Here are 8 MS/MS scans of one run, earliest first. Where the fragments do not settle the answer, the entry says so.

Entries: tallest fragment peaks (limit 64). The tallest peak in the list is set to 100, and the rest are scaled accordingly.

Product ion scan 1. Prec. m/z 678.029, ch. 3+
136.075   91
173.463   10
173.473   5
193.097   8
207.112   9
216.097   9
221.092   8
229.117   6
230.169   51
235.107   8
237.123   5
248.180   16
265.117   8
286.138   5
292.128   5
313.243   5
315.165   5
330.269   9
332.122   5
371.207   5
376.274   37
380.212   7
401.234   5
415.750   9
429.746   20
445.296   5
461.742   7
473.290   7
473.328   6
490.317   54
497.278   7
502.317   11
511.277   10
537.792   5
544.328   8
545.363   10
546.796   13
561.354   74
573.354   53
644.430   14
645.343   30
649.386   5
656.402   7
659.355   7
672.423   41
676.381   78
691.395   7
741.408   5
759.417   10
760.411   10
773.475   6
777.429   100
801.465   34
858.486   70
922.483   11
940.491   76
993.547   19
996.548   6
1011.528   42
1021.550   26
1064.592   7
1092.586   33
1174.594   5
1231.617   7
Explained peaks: 376.274 y1 +K(+229.16) | 490.317 y2 +N | 561.354 y3 +A | 676.381 y4 +D | 777.429 y5 +T | 940.491 y6 +Y | 1011.528 y7 +A | 1174.594 y8 +Y | 1231.617 y9 +G | 445.296 b2 +K(+229.16)S | 502.317 b3 +G | 573.354 b4 +A | 672.423 b5 +V | 801.465 b6 +E | 401.234 b6(2+) | 858.486 b7 +G | 429.746 b7(2+) | 1021.550 b8 +Y | 511.277 b8(2+) | 1092.586 b9 +A | 546.796 b9(2+) | 473.290 y2-NH3 | 544.328 y3-NH3 | 659.355 y4-NH3 | 759.417 y5-H2O | 380.212 y5-H2O(2+) | 922.483 y6-H2O | 461.742 y6-H2O(2+) | 537.792 b9-H2O(2+) | 330.269 a1 | 545.363 a4 | 644.430 a5 | 773.475 a6 | 1064.592 a9 | 193.097 GY-CO internal | 207.112 YA-CO internal | 216.097 SGA internal | 221.092 GY internal | 229.117 VE internal | 235.107 YA internal | 237.123 YT-CO internal | 265.117 YT internal | 286.138 VEG internal | 292.128 GYA internal | 315.165 SGAV internal | 136.075 Imm-Y | 230.169 cleaved tag
ID: K(+229.16)SGAVEGYAYTDANK(+229.16) (prob. 55%); or (+229.16)-KSGAVEGYAYTDANK(+229.16) (prob. 45%)
These differ only in where the modification sits.
Protein match: Cytochrome c (CTHT_0002850, G0RZG2)
Measured neutral mass: 2031.065 Da

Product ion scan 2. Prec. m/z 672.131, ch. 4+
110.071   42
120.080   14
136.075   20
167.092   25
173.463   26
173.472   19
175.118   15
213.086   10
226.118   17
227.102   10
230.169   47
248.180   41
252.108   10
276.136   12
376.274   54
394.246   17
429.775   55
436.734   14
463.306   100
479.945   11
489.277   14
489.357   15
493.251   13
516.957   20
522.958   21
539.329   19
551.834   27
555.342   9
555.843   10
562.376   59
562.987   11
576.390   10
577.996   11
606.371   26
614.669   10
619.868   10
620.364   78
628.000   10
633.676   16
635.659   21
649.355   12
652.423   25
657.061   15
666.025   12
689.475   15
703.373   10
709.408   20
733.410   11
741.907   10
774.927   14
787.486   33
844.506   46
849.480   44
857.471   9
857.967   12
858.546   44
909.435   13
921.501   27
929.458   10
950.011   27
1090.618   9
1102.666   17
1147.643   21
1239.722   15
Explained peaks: 376.274 y1 +K(+229.16) | 463.306 y2 +S | 562.376 y3 +V | 787.486 y5 +PQ | 394.246 y5(2+) | 844.506 y6 +G | 858.546 b4 | 429.775 b4(2+) | 1102.666 b6 +PF | 551.834 b6(2+) | 1239.722 b7 +H | 620.364 b7(2+) | 733.410 b9(2+) +PE | 489.277 b9(3+) | 522.958 b10(3+) +T | 857.471 b11(2+) +F | 921.501 b12(2+) +Q | 614.669 b12(3+) | 950.011 b13(2+) +G | 633.676 b13(3+) | 666.025 b14(3+) +P | 774.927 b10-H2O(2+) | 213.086 DP internal | 226.118 PQ internal | 227.102 PE internal | 276.136 FQ internal | 110.071 Imm-H | 120.080 Imm-F | 230.169 cleaved tag | 857.967 b11(2+)+i
ID: (+229.16)-K(+229.16)VGDPFHPETFQGPQVSK(+229.16) (prob. 99%)
Formula: C115[13C]12H196N27[15N]3O33
Theoretical neutral mass: 2684.4895 Da
Protein match: aldehyde dehydrogenase (NAD(+)) (CTHT_0006570, G0RYG1)
Measured neutral mass: 2684.495 Da

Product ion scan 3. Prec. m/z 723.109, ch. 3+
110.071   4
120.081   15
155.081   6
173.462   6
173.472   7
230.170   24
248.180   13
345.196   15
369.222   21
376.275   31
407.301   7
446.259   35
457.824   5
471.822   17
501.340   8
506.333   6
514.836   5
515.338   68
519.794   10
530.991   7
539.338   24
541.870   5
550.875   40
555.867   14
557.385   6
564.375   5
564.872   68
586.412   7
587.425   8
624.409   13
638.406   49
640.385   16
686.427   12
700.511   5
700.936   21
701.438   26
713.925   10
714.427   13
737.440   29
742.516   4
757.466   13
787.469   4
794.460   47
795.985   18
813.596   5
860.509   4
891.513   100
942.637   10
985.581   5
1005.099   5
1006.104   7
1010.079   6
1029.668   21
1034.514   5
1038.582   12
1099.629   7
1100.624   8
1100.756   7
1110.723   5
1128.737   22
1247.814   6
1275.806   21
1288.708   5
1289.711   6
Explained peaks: 376.275 y1 +K(+229.16) | 539.338 y2 +Y | 640.385 y3 +T | 737.440 y4 +P | 369.222 y4(2+) | 794.460 y5 +G | 891.513 y6 +P | 446.259 y6(2+) | 1038.582 y7 +F | 519.794 y7(2+) | 587.425 b1 +(+229.16)-K(+229.16) | 700.511 b2 +I | 813.596 b3 +I | 407.301 b3(2+) | 942.637 b4 +E | 471.822 b4(2+) | 1029.668 b5 +S | 515.338 b5(2+) | 1128.737 b6 +V | 564.872 b6(2+) | 1275.806 b7 +F | 638.406 b7(2+) | 506.333 b5-H2O(2+) | 1110.723 b6-H2O | 555.867 b6-H2O(2+) | 1247.814 a7 | 155.081 PG internal | 120.081 Imm-F | 230.170 cleaved tag
ID: (+229.16)-K(+229.16)IIESVFPGPTYK(+229.16) as its M+1 isotope (prob. 99%)
Formula: C95[13C]12H171N18[15N]3O25
Theoretical neutral mass: 2165.3069 Da
Protein match: Argininosuccinate synthase (CTHT_0016030, G0S254)
Measured neutral mass: 2166.305 Da (M+1 peak)

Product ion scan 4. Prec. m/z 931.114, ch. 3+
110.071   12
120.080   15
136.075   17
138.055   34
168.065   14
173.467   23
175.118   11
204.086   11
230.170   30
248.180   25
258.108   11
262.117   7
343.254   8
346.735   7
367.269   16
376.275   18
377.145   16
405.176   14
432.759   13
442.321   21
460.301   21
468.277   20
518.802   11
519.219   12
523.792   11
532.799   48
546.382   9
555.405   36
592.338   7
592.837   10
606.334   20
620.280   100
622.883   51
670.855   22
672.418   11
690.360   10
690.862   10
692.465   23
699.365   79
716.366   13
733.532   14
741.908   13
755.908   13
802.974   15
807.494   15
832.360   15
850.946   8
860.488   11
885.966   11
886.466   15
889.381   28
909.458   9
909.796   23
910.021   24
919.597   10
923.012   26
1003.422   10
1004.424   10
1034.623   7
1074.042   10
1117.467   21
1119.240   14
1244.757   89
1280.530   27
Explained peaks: 175.118 y1 +R | 262.117 y4(2+) +TSC(+57.02) | 620.280 y5 +P | 832.360 y7 +PD | 889.381 y8 +G | 1003.422 y9 +N | 1117.467 y10 +N | 1280.530 y11 +Y | 343.254 b1 +(+229.16)-I | 442.321 b2 +V | 555.405 b3 +L | 692.465 b4 +H | 346.735 b4(2+) | 807.494 b5 +N(+0.98) | 432.759 b6(2+) +G | 468.277 b7(2+) +A | 532.799 b8(2+) +E | 606.334 b9(2+) +F | 670.855 b10(2+) +E | 699.365 b11(2+) +G | 755.908 b12(2+) +I | 523.792 b8-H2O(2+) | 690.360 b11-H2O(2+) | 258.108 GAE internal | 405.176 GAEF internal | 110.071 Imm-H | 120.080 Imm-F | 136.075 Imm-Y | 230.170 cleaved tag | 690.862 b11-H2O(2+)+i | 1004.424 y9+i
ID: (+229.16)-IVLHN(+0.98)GAEFEGIYNNGPDPTSC(+57.02)R as its M+1 isotope (prob. 90%)
Formula: C118[13C]4H185N32[15N]O40S
Theoretical neutral mass: 2789.3282 Da
Protein match: LsmAD domain-containing protein (CTHT_0015730, G0S224)
Measured neutral mass: 2790.320 Da (M+1 peak)

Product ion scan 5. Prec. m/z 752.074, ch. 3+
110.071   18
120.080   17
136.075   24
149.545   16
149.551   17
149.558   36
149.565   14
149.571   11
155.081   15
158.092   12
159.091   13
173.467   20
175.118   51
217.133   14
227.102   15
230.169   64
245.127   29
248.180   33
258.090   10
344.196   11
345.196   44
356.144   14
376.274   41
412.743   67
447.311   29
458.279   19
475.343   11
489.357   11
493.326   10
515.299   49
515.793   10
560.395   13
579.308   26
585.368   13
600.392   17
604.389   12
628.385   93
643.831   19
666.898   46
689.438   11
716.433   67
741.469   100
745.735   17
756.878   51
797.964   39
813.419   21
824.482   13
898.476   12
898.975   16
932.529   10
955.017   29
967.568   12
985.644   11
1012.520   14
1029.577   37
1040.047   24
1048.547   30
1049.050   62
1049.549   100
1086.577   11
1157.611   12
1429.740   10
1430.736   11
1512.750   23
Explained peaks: 175.118 y1 +R | 824.482 y4 +K(+229.16)YE | 412.743 y4(2+) | 1086.577 y6 +FD | 1157.611 y7 +A | 579.308 y7(2+) | 643.831 y8(2+) +E | 1512.750 y10 +PE | 756.878 y10(2+) | 813.419 y11(2+) +L | 898.476 y13(2+) +GI | 955.017 y14(2+) +L | 345.196 b1 +(+229.16)-D | 458.279 b2 +L | 515.299 b3 +G | 628.385 b4 +I | 741.469 b5 +L | 967.568 b7 +PE | 1429.740 b11 | 1040.047 b14(2+) +K(+229.16)YE | 158.092 y1-NH3 | 600.392 a4 | 745.735 p-H2O(3+) | 227.102 PE internal | 356.144 PEE internal | 120.080 Imm-F | 136.075 Imm-Y | 230.169 cleaved tag | 898.975 y13(2+)+i | 1430.736 b11+i
ID: (+229.16)-DLGILPEEAFDK(+229.16)YER as its M+1 isotope (prob. 99%)
Formula: C97[13C]8H163N21[15N]2O31
Theoretical neutral mass: 2252.2094 Da
Protein match: Structural maintenance of chromosomes protein (CTHT_0026200, G0S6B9)
Measured neutral mass: 2253.200 Da (M+1 peak)

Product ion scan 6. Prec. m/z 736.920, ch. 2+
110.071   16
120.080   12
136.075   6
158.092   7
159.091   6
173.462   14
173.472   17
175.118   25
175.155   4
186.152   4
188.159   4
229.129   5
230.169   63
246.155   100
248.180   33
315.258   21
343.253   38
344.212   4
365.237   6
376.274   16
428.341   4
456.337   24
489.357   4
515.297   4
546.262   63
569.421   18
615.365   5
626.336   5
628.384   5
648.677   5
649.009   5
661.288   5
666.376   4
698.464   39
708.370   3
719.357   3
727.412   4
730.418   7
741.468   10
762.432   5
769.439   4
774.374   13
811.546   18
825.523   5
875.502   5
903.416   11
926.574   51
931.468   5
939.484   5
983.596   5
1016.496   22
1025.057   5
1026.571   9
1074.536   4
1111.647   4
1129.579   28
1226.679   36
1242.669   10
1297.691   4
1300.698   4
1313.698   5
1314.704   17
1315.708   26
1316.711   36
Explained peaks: 175.118 y1 +R | 246.155 y2 +A | 546.262 y5 +GQD | 661.288 y6 +D | 774.374 y7 +L | 903.416 y8 +E | 1016.496 y9 +L | 1129.579 y10 +L | 343.253 b1 +(+229.16)-L | 456.337 b2 +L | 569.421 b3 +L | 698.464 b4 +E | 811.546 b5 +L | 926.574 b6 +D | 983.596 b7 +G | 1111.647 b8 +Q | 1226.679 b9 +D | 158.092 y1-NH3 | 229.129 y2-NH3 | 315.258 a1 | 428.341 a2 | 727.412 p-H2O(2+) | 230.169 cleaved tag
ID: (+229.16)-LLLELDGQDAR as its M+1 isotope (prob. 99%)
Formula: C61[13C]4H111N16[15N]O21
Theoretical neutral mass: 1470.8245 Da
Protein match: 37S ribosomal protein S25, mitochondrial (CTHT_0001410, G0RZ20)
Measured neutral mass: 1471.825 Da (M+1 peak)

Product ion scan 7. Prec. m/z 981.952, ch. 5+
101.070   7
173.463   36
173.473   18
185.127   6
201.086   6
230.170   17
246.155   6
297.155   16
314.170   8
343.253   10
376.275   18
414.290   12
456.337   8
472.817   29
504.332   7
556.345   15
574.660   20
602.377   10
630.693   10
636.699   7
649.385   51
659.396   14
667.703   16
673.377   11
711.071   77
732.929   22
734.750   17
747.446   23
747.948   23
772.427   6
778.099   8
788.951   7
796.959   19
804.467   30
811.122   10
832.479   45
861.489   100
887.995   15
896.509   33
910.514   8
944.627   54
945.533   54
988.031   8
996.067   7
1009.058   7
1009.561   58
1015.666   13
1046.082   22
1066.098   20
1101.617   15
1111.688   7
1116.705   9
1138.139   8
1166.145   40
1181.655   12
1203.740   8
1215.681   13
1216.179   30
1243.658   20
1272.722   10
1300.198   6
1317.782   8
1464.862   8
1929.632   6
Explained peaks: 376.275 y1 +K(+229.16) | 944.627 y5 | 472.817 y5(2+) | 1015.666 y6 +A | 1116.705 y7 +T | 1203.740 y8 +S | 602.377 y8(2+) | 1317.782 y9 +N | 659.396 y9(2+) | 1464.862 y10 +F | 732.929 y10(2+) | 796.959 y11(2+) +Q | 832.479 y12(2+) +A | 896.509 y13(2+) +Q | 1046.082 y16(2+) +EAV | 1138.139 y18(2+) +AL | 1181.655 y19(2+) +S | 343.253 b1 +(+229.16)-L | 414.290 b2 +A | 1111.688 b6 | 556.345 b6(2+) | 649.385 b7(2+) +W | 747.446 b9(2+) +PV | 804.467 b10(2+) +N | 861.489 b11(2+) +N | 945.533 b13(2+) +PA | 1009.561 b14(2+) +Q | 1066.098 b15(2+) +L | 1101.617 b16(2+) +A | 1166.145 b17(2+) +E | 1215.681 b18(2+) +V | 887.995 y13-NH3(2+) | 185.127 LA internal | 201.086 AE internal | 297.155 APQ internal | 314.170 LAE internal | 101.070 Imm-Q | 230.170 cleaved tag | 747.948 b9(2+)+i | 1216.179 b18(2+)+i
ID: (+229.16)-LAPQK(+229.16)DWPVNNPAQLAEVLSALEAVQAQFNSTAPGGK(+229.16)K(+229.16) as its M+1 isotope (prob. 99%)
Formula: C210[13C]16H363N53[15N]4O63
Theoretical neutral mass: 4903.7371 Da
Protein match: Catalase-peroxidase (katG, G0SFS6)
Measured neutral mass: 4904.724 Da (M+1 peak)

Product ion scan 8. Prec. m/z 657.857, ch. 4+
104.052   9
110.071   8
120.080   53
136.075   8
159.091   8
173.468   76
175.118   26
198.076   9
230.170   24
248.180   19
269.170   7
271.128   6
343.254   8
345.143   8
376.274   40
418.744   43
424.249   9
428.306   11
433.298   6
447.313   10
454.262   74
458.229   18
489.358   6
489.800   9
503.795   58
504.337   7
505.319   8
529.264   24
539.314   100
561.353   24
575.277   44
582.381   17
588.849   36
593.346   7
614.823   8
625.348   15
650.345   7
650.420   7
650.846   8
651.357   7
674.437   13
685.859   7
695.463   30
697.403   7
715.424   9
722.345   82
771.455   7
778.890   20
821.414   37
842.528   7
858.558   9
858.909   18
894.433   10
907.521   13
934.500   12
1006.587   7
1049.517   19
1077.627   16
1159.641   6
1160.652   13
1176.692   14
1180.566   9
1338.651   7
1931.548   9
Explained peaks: 175.118 y1 +R | 575.277 y5 | 722.345 y6 +F | 821.414 y7 +V | 934.500 y8 +L | 1049.517 y9 +D | 1180.566 y10 +M | 424.249 b2 +(+229.16)-GH | 269.170 b3(2+) +L | 650.420 b4 +L | 418.744 b6(2+) +AD | 907.521 b7 +A | 454.262 b7(2+) | 1006.587 b8 +V | 503.795 b8(2+) | 1077.627 b9 +A | 539.314 b9(2+) | 1176.692 b10 +V | 588.849 b10(2+) | 715.424 b13-H2O(2+) | 104.052 Imm-M | 110.071 Imm-H | 120.080 Imm-F | 230.170 cleaved tag
ID: (+229.16)-GHLLADAVAVIGTMDLVFGEVDR as its M+1 isotope (prob. 99%)
Formula: C114[13C]4H192N29[15N]O35S
Theoretical neutral mass: 2626.3992 Da
Protein match: NADH-ubiquinone oxidoreductase 49 kDa subunit-like protein (CTHT_0057080, G0SCG0)
Measured neutral mass: 2627.399 Da (M+1 peak)

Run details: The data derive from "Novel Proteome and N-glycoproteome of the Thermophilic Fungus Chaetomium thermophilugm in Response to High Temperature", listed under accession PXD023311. The sample comes from Thermochaetoides thermophila. The sample: strain: CGMCC 3.17990; material: mycelium; medium: CCM medium; time: 3 days growth; temperature: 30, 50 and 55 °C mixed in one TMT set; fraction: 12. Proteolysis was carried out with trypsin. Recorded with HCD fragmentation (instrument: Q Exactive Plus).